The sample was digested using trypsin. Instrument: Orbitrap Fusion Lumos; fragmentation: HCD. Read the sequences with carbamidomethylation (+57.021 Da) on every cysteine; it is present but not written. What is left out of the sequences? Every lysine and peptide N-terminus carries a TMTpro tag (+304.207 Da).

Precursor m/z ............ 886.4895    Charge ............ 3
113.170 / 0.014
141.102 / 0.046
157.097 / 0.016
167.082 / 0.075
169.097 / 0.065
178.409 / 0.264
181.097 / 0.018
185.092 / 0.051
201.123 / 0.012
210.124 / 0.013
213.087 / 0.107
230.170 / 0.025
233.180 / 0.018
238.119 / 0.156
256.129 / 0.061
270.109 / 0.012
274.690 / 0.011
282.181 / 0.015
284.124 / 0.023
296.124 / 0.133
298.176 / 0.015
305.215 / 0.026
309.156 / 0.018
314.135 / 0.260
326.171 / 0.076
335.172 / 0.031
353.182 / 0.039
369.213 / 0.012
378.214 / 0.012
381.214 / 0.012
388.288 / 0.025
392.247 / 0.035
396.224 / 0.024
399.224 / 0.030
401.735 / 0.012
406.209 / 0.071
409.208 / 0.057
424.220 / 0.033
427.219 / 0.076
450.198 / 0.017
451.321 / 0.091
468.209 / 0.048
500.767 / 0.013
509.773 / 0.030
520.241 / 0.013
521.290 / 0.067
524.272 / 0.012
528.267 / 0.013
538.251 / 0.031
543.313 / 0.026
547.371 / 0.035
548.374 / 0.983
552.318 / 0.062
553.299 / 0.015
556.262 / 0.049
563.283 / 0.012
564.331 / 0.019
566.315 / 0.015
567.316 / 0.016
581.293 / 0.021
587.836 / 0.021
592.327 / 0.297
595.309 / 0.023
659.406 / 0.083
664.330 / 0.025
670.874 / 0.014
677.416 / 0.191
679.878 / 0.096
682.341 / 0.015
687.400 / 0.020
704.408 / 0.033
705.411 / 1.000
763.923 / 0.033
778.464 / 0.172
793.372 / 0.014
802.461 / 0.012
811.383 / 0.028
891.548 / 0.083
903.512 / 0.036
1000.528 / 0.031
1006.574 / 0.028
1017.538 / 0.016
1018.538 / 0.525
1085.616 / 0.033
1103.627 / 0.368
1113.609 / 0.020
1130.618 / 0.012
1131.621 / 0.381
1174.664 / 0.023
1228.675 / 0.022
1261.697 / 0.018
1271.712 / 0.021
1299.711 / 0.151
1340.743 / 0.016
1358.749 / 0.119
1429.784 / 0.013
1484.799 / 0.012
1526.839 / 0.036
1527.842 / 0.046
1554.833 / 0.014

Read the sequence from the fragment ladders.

Taking the precursor at m/z 886.4895 with its charge of 3+, we get a neutral mass of 2656.447 Da.

The y series goes from the C-terminus, and its starting value is water plus a proton (19.018):
y1 451.321: +432.303 = K(+304.21)
y2 548.374: +97.053 = P
y3 677.416: +129.042 = E
y4 778.464: +101.048 = T
y5 891.548: +113.084 = L/I
y6 1006.574: +115.026 = D
y7 1103.627: +97.053 = P
y8 1174.664: +71.037 = A
y9 1261.697: +87.033 = S
y10 1358.749: +97.052 = P
y11 1429.784: +71.035 = A
y12 1526.839: +97.055 = P
MH+ exceeds the last y ion by 1130.61, corresponding to a gap, not read here

For the b series, read from the N-terminus and start from a proton (1.007):
b1 392.247: +391.240 = S with the terminal +304.21
b2 521.290: +129.043 = E
b3 592.327: +71.037 = A
b4 705.411: +113.084 = L/I
b5 802.461: +97.050 = P
b6 903.512: +101.051 = T
b7 1018.538: +115.026 = D
b8 1131.621: +113.083 = L/I
b9 1228.675: +97.054 = P
b10 1299.711: +71.036 = A
b(n) 1554.833: +255.122 = a gap, not read here

The match is SEALPTDLPAPSAPDLTEPK (calculated mass 2656.446 Da). These steps cannot tell L from I.

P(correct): 0.99
Assigned peaks:
705.41,b4
548.37,y2
1018.54,b7
1131.62,b8
1103.63,y7
592.33,b3
314.14,internal-PTD
677.42,y3
778.46,y4
238.12,internal-APS-H2O
1299.71,b10
296.12,internal-PTD-H2O
1358.75,y10
213.09,internal-PD
679.88,y10++
451.32,y1
659.41,y3-H2O
891.55,y5
427.22,internal-LPTD
326.17,internal-DLP
167.08,internal-PS-H2O
521.29,b2
169.10,internal-PA
552.32,y7++
256.13,internal-APS
185.09,internal-PS
556.26,internal-PDLTE
468.21,internal-PSAPD
141.10,internal-PA-CO
1527.84,y12 M+1
353.18,internal-PAPS
903.51,b6
1526.84,y12
392.25,b1
763.92,y12++
424.22,internal-PAPSA
1085.62,y7-H2O
1000.53,b7-H2O
1006.57,y6
305.22,intact tag
543.31,y7-H2O++
284.12,internal-APD
1174.66,y8
595.31,internal-PTDLPA
1228.68,b9
587.84,y8++
581.29,internal-PSAPDL
1271.71,a10
1113.61,b8-H2O
687.40,b4-H2O
564.33,a3
1261.70,y9
157.10,internal-PS-CO
1340.74,y10-H2O
282.18,internal-ALP
670.87,y10-H2O++
1554.83,b13
1429.78,y11
524.27,internal-PTDLP
802.46,b5
274.69,y2++